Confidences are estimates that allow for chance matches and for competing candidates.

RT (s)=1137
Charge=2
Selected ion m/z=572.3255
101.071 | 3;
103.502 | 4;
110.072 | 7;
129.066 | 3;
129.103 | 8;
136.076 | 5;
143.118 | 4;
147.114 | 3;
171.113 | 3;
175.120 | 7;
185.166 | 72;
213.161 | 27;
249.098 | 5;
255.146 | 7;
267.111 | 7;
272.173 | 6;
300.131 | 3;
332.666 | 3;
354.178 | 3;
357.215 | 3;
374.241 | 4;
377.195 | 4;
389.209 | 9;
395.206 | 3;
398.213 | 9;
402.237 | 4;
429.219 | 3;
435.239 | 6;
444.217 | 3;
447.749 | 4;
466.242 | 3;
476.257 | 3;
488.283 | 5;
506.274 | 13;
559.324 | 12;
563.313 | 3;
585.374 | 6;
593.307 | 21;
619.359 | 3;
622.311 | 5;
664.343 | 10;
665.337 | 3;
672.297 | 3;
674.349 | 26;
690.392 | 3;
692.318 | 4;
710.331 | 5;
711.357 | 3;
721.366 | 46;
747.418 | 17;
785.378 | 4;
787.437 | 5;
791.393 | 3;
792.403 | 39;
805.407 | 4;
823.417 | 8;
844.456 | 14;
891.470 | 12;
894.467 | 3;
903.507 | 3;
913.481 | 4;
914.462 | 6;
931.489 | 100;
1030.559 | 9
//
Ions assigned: 147.11 y1 +K, 374.24 y3 +NL, 488.28 y4 +N, 559.32 y5 +A, 674.35 y6 +D, 787.44 y7 +I, 844.46 y8 +G, 931.49 y9 +S, 1030.56 y10 +V, 213.16 b2 +IV, 357.22 b4 +SG, 129.10 y1-H2O, 913.48 y9-H2O, 914.46 y9-NH3, 185.17 a2, 143.12 internal-GI-CO, 171.11 internal-GI
Candidate peptides: {"IVSGIDANNLK": 0.99}
PTMs: none | Elemental formula: C49H86N14O17 | Intensity explained: 48% | Bond coverage: 9 of 10 | Organism: Methanococcus maripaludis | Stretches of unproven order: N9-L10
Looks chimeric with: AGNGVGAIYAPR [z=2] - 129.07 b2, 175.12 y1, 272.17 y2, 300.13 b4, 506.27 y4, 619.36 y5, 690.39 y6, 747.42 y7, 903.51 y9

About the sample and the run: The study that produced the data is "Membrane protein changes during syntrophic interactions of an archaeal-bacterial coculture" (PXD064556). The study covers Nitratidesulfovibrio vulgaris str. Hildenborough and Methanococcus maripaludis S2. Recorded for this sample: material: whole cells; medium: CCMA medium, anaerobic, 37 °C; time: stationary phase. The proteins had been digested by trypsin. Data were collected with HCD fragmentation on Orbitrap Exploris 480.